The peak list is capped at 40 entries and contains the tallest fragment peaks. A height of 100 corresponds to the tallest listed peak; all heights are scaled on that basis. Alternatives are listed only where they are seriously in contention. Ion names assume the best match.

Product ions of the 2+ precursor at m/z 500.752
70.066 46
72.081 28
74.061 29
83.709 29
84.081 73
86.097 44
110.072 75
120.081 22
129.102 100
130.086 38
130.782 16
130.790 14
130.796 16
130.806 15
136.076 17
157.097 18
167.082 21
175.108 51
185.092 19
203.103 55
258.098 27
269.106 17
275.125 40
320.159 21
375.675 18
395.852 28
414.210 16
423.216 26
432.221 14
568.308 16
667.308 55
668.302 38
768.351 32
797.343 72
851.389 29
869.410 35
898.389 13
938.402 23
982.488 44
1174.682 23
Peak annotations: y5 = 568.31; y8^2 +HGT = 432.22; b2 +HH = 275.13; b6 = 667.31; b7 +T = 768.35; y8-H2O^2 = 423.22; b7-H2O^2 = 375.68; b8-H2O = 851.39; Imm-P = 70.07; Imm-T = 74.06; Imm-L/I = 86.10; Imm-H = 110.07
Candidates, best first:
1. HHGTPHTTI (confidence 0.99)
Modified residues: none
Calculated mass: 999.4886 Da
Share of listed intensity explained: 32%
Bonds covered: 5 of 8
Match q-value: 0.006
Measured neutral mass: 999.489 Da

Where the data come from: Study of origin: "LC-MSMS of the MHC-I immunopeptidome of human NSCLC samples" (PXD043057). Sample species: Homo sapiens. Recorded for this sample: material: lung tumor tissue; clinical group: non-small cell lung carcinoma; extract: MHC class I immunoprecipitation (W6/32), eluted peptides. Digestion: none; peptides measured without protease treatment. Note that the instrument was orbitrap.